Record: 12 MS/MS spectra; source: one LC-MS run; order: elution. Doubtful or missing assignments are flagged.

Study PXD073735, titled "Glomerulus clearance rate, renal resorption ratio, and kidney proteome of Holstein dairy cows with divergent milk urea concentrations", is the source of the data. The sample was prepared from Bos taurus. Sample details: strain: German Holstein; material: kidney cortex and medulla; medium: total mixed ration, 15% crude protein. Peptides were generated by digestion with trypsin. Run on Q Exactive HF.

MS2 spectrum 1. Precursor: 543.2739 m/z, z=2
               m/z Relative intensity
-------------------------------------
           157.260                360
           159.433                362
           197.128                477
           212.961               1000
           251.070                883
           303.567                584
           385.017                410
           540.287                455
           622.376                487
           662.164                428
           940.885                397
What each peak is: nothing assigned
Ranking: no peptide assigned
Precursor neutral mass: 1084.533 Da

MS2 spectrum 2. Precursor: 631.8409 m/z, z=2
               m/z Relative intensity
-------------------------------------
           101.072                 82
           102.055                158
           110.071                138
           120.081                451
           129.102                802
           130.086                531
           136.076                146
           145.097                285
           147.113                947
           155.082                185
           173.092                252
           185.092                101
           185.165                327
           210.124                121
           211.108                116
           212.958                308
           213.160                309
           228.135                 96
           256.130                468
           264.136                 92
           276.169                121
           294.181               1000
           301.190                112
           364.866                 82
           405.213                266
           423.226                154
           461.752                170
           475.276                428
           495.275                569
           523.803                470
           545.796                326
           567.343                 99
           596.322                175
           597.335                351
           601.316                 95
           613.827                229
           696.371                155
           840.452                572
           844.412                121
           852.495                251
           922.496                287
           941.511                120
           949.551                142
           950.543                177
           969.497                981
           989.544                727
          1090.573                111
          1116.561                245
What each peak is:
147.11  y1 +K
294.18  y2 +F
423.23  y3 +E
989.54  y8
495.28  y8^2+
1090.57  y9 +T
545.80  y9^2+
596.32  y10^2+ +T
173.09  b2 +AT
840.45  b8
969.50  b9 +E
1116.56  b10 +F
129.10  y1-H2O
130.09  y1-NH3
276.17  y2-H2O
405.21  y3-H2O
155.08  b2-H2O
256.13  b3-H2O
145.10  a2
696.37  internal PVRVDE
102.06  Imm-E
120.08  Imm-F
Ranking: {"ATTPVRVDEFK": "very strong"}
Chemical formula: C56H91N15O18
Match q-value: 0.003
Taxon: Bos taurus
Precursor neutral mass: 1261.667 Da

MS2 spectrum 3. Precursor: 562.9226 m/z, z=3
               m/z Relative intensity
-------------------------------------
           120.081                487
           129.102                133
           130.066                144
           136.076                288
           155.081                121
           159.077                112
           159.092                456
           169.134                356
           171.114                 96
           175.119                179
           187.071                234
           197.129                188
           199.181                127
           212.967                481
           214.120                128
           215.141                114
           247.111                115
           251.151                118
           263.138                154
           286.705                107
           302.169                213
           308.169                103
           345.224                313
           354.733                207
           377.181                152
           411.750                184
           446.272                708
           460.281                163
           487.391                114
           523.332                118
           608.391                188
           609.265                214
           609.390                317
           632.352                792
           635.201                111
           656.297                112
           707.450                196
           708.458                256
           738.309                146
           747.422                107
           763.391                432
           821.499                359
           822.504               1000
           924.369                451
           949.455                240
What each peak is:
175.12  y1 +R
345.22  y3 +GL
446.27  y4 +T
632.35  y5 +W
763.39  y6 +M
949.46  y8 +GE
251.15  b2 +LH
609.27  b6
738.31  b7 +E
924.37  b9 +GE
308.17  y5-NH3^2+
159.09  Imm-W
Ranking: {"LHN[Deamidated]GDAEGEMWTGLR": "strong"}
Chemical formula: C71H107N21O25S
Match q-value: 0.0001
Precursor neutral mass: 1685.746 Da

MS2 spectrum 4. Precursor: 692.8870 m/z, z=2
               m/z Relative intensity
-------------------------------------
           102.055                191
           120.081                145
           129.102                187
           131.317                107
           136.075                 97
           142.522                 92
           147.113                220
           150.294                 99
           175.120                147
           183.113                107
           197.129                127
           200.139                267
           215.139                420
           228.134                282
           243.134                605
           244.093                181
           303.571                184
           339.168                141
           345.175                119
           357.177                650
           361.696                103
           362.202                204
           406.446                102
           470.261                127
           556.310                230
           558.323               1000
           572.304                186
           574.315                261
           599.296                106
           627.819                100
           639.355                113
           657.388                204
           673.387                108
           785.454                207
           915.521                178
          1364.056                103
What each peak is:
147.11  y1 +K
362.20  y3 +NT
574.32  y5 +P[Oxidation]V
673.39  y6 +V
915.52  y8 +EL
243.13  b2 +IE
357.18  b3 +N
470.26  b4 +L
599.30  b5 +E
129.10  y1-H2O
345.18  y3-NH3
556.31  y5-H2O
339.17  b3-H2O
215.14  a2
200.14  internal NL-CO
228.13  internal NL
244.09  internal EN
102.06  Imm-E
Ranking: {"IENLELVP[Oxidation]VNTK": "weak"}
Precursor neutral mass: 1383.759 Da

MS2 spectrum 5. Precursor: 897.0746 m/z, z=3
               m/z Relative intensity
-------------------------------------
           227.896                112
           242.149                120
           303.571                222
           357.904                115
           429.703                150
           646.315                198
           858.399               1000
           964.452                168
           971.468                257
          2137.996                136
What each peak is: nothing assigned
Ranking: no reliable match
Precursor neutral mass: 2688.202 Da

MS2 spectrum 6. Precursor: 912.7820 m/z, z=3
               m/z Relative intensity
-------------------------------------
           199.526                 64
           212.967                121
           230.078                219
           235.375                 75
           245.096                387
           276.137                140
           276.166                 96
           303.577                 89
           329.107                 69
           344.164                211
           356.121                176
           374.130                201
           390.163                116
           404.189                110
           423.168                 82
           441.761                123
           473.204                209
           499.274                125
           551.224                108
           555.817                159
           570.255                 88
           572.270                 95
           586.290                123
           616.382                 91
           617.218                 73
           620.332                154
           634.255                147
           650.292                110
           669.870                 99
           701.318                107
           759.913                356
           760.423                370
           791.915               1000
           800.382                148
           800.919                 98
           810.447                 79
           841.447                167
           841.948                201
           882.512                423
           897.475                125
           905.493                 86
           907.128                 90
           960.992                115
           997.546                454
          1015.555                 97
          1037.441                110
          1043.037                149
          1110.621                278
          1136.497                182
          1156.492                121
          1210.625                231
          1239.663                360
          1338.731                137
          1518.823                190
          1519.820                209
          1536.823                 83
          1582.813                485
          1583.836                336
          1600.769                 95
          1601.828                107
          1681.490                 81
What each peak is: nothing assigned
Ranking: unassigned
Precursor neutral mass: 2735.324 Da

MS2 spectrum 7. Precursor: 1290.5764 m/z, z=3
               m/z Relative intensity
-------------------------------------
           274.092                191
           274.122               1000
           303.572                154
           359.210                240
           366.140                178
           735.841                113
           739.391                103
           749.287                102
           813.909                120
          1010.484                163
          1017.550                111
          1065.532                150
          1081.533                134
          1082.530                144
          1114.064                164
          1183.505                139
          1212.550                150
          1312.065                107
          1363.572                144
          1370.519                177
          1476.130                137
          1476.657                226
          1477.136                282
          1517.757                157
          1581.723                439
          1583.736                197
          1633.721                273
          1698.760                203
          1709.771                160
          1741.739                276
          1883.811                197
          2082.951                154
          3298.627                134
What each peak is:
1010.48  y8
1081.53  y9 +A
1212.55  y10 +M
1581.72  y14
2082.95  y19
1312.07  y25^2+
1363.57  y26^2+ +C
1477.14  y28^2+ +NL
1698.76  y32^2+
274.12  b3 +MAA
1082.53  y9 iso1
Ranking: {"MAAISESNINLCGSHCGVSIGEDGPSQMALEDLAM[Oxidation]FR": "strong"}
Chemical formula: C159H257N45O57S5
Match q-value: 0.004
Taxon: Bos taurus
Precursor neutral mass: 3868.707 Da

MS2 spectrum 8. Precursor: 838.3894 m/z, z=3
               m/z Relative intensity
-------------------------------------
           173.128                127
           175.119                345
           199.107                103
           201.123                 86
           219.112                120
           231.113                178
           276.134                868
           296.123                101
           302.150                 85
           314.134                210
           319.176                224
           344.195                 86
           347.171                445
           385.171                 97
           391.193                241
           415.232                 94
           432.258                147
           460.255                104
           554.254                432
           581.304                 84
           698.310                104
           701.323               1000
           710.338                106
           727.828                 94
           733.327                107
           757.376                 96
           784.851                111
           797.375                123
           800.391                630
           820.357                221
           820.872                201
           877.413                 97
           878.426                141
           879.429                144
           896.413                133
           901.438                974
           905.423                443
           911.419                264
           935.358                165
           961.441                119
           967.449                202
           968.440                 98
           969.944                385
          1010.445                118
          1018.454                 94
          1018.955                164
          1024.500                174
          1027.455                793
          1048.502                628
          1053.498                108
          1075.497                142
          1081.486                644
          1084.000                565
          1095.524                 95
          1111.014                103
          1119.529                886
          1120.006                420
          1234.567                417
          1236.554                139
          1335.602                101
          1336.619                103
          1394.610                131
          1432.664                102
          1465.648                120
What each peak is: nothing assigned
Ranking: unknown
Precursor neutral mass: 2512.146 Da

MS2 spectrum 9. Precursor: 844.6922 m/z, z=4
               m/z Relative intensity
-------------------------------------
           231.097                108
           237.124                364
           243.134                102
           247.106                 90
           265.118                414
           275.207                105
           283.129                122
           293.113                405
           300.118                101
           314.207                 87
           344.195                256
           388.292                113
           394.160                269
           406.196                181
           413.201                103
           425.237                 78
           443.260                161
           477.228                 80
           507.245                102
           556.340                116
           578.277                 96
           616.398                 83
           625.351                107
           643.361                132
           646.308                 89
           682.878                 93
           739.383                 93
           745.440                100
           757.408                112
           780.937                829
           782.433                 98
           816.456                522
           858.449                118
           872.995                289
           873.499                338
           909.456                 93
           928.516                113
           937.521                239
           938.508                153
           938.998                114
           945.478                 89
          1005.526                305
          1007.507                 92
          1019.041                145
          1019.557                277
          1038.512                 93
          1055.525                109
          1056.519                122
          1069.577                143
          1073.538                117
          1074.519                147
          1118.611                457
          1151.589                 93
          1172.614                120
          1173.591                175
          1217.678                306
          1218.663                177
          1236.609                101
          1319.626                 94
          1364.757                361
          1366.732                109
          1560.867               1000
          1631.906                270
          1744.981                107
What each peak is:
275.21  y2 +KK
388.29  y3 +L
616.40  y5 +EV
745.44  y6 +E
1005.53  y8 +ME
1118.61  y9 +L
1217.68  y10 +V
1364.76  y11 +F
682.88  y11^2+
1560.87  y13 +PV
780.94  y13^2+
1631.91  y14 +A
816.46  y14^2+
1744.98  y15 +I
873.00  y15^2+
937.52  y16^2+ +E
625.35  y16^3+
1019.04  y17^2+ +Y
1069.58  y18^2+ +T
314.21  b3 +IVT
643.36  b6 +ESL
757.41  b7 +N
858.45  b8 +T
945.48  b9 +S
1073.54  b10 +Q
1236.61  b11 +Y
928.52  y16-H2O^2+
425.24  b4-H2O
1055.53  b10-H2O
1056.52  b10-NH3
1319.63  b12-H2O
231.10  internal TE
237.12  internal YT-CO
243.13  internal EI
247.11  internal YT-H2O
265.12  internal YT
293.11  internal YE
344.20  internal PVF
394.16  internal TYE
406.20  internal YEI
507.25  internal TYEI
873.50  y15^2+ iso1
Ranking: {"IVTESLNTSQYTYEIAPVFVLMEEEVLKK with an M+2 precursor": "very strong"}
Chemical formula: C154H245N33O49S
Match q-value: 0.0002
Taxon: Bos taurus
Precursor neutral mass: 3374.740 Da (M+2 peak)

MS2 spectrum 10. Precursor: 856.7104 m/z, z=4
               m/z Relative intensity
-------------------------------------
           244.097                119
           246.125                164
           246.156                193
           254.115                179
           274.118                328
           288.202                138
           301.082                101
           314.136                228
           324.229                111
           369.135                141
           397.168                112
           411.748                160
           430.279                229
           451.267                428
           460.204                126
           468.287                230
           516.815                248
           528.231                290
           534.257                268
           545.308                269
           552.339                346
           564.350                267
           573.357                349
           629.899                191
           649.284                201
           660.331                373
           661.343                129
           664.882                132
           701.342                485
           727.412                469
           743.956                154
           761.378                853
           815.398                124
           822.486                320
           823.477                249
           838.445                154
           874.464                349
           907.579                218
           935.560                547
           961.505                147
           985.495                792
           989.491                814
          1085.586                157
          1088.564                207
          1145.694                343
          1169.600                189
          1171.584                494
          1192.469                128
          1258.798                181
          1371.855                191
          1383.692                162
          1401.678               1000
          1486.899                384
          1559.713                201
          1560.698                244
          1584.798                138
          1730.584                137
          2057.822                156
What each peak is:
246.16  y2 +AR
430.28  y4 +AL
545.31  y5 +D
660.33  y6 +D
761.38  y7 +T
874.46  y8 +L
989.49  y9 +D
1088.56  y10 +V
1401.68  y13 +PDT
701.34  y13^2+
822.49  b7
411.75  b7^2+
935.56  b8 +L
468.29  b8^2+
516.82  b9^2+ +P
1145.69  b10 +L
573.36  b10^2+
1258.80  b11 +L
629.90  b11^2+
1371.86  b12 +L
1486.90  b13 +D
743.96  b13^2+
1171.58  y11-H2O
1383.69  y13-H2O
564.35  b10-H2O^2+
907.58  a8
314.14  internal PDT
324.23  internal LPL
528.23  internal PDTVD
534.26  internal PSSYV
552.34  internal PLLLD
Ranking: {"LERPLVNLPLLLDPSSYVPDTVDLTDDALAR with an M+3 precursor": "very strong"}
Chemical formula: C153H250N38O50
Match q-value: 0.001
Taxon: Bos taurus
Precursor neutral mass: 3422.812 Da (M+3 peak)

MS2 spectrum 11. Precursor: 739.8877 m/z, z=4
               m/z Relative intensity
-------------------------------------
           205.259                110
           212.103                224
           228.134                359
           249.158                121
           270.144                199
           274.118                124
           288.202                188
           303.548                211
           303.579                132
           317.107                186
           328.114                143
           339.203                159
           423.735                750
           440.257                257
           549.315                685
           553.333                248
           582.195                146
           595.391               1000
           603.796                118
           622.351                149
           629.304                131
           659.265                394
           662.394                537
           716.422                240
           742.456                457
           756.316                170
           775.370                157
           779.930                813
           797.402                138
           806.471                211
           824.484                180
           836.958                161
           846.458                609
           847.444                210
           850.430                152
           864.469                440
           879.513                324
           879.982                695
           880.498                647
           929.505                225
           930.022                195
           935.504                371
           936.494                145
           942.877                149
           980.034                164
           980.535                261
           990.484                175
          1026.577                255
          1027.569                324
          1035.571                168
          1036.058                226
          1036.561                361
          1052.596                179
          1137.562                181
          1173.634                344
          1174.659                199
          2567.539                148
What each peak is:
288.20  y2 +LR
595.39  y5 +PPL
742.46  y6 +F
879.51  y7 +H
440.26  y7^2+
1026.58  y8 +F
1173.63  y9 +F
779.93  y13^2+
879.98  y15^2+ +SL
929.51  y16^2+ +V
980.03  y17^2+ +T
880.50  y23^3+
317.11  b3 +SDN
659.27  b6 +LDN
756.32  b7 +P
1035.57  y18-NH3^2+
339.20  internal PIQ
980.54  y17^2+ iso1
Ranking: {"SDNLDNPIQTVSLGQSLFFHFPPLLR with an M+1 precursor": "strong", "SDNLDNPIQ[Deamidated]TVSLGQSLFFHFPPLLR": "very weak"}
Chemical formula: C136H207N35O39
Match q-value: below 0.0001
Taxon: Bos taurus
Precursor neutral mass: 2955.522 Da (M+1 peak)

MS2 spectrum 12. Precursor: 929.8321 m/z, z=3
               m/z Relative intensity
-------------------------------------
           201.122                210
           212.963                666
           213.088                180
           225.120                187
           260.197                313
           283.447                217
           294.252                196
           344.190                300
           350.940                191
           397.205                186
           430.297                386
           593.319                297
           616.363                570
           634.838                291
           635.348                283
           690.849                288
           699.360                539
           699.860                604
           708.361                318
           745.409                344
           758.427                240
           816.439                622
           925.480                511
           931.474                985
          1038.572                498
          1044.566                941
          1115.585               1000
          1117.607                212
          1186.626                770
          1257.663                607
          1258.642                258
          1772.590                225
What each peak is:
260.20  y2 +IK
430.30  y4 +GI
616.36  y6 +GE
745.41  y7 +E
816.44  y8 +A
931.47  y9 +D
1044.57  y10 +L
1115.59  y11 +A
1186.63  y12 +A
1257.66  y13 +A
925.48  b8
1038.57  b9 +L
593.32  b10^2+ +F
708.36  b12^2+ +TE
634.84  b11-H2O^2+
699.36  b12-H2O^2+
699.86  b12-NH3^2+
Ranking: {"QQHFLTGLLFTELAAALDAEGEGIIK with an M+2 precursor": "very strong"}
Chemical formula: C127H201N31O39
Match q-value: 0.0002
Taxon: Bos taurus
Precursor neutral mass: 2786.474 Da (M+2 peak)